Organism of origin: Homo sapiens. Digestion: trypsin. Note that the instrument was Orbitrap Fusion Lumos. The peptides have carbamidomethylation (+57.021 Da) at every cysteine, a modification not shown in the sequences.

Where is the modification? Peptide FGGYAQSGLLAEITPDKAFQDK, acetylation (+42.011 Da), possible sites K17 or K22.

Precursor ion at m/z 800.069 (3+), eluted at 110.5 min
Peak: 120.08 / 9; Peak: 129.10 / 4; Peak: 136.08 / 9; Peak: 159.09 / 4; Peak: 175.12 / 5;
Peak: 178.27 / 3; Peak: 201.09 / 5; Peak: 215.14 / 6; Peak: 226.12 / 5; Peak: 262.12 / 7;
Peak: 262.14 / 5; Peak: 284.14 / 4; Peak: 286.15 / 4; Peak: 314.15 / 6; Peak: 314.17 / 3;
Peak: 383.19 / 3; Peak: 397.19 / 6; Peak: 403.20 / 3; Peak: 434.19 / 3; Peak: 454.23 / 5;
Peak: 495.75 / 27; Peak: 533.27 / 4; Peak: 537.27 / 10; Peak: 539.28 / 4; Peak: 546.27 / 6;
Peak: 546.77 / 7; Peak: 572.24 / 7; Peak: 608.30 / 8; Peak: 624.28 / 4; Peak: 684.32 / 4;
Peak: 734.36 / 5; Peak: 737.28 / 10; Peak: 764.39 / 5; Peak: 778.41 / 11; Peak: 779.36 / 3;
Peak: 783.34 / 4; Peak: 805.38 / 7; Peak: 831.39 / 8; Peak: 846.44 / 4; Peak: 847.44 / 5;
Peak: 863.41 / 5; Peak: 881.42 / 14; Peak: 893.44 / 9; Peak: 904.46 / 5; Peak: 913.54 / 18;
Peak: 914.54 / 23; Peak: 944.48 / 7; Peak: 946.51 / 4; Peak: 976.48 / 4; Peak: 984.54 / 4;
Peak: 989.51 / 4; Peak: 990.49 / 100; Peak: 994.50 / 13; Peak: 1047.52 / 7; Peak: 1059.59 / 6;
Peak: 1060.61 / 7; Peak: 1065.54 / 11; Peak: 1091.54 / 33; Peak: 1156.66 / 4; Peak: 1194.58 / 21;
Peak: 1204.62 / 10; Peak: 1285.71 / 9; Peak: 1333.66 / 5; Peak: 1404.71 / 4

It is on K17, making the peptide FGGYAQSGLLAEITPDK[Acetyl]AFQDK. Placement on K17 fits y2 at 262.14 and y5 at 608.30; placement on K22 does not.

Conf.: 0.90
Annotation: immonium F (120.08) | y1-H2O (129.10) | immonium Y (136.08) | internal-AE (201.09) | internal-IT (215.14) | b3 (262.12) | y2 (262.14) | internal-LAE (314.17) | internal-PDK[Acetyl] (383.19) | internal-PDK[Acetyl]A (454.23) | y8++ (495.75) | y4 (537.27) | y9++ (546.27) | y9++ isotope (546.77) | y5 (608.30) | b6 (624.28) | y6 (778.41) | b9-H2O (863.41) | b9 (881.42) | y7 (893.44) | b10-H2O (976.48) | y8 (990.49) | b10 (994.50) | b11-H2O (1047.52) | b11 (1065.54) | y9 (1091.54) | b12 (1194.58) | y10 (1204.62) | y11 (1333.66) | y12 (1404.71)